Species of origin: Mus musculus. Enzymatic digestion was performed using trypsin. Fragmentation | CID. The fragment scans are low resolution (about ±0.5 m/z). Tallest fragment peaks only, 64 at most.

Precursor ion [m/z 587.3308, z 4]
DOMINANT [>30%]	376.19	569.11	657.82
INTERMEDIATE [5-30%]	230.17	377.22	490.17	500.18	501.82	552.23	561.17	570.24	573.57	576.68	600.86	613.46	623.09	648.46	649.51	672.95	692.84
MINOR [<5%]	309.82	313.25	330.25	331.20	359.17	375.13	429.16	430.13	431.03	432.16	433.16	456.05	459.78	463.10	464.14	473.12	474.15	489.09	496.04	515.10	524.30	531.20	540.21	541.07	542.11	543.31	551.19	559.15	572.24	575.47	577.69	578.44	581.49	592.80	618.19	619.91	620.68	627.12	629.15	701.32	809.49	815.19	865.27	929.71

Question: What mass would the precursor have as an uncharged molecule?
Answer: 2345.294 Da, the result of (m/z minus 1.00728) times 4.

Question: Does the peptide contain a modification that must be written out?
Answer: Modified: yes (a TMT 6/10/11-plex tag on the N-terminus, oxidation on M1 and a TMT 6/10/11-plex tag on K17).

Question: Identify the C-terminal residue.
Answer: Lysine (K).

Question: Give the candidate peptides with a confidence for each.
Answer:
- (+229.16)-M(+15.99)QVNAEEVVVGDLVEIK(+229.16) | high, 99%

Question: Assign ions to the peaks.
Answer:
y1: 376.19
y7^2: 501.82
b8^2: 573.57
y9^2: 600.86
b9^2: 623.09
b10^2: 672.95
b11-H2O^2 or b11-NH3^2: 692.84
b15^2: 929.71

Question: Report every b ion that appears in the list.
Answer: b8, b9, b10 and b15.

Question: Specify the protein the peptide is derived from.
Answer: Sodium/potassium-transporting ATPase subunit alpha-3 (Atp1a3, Q6PIC6), residues 168 to 184.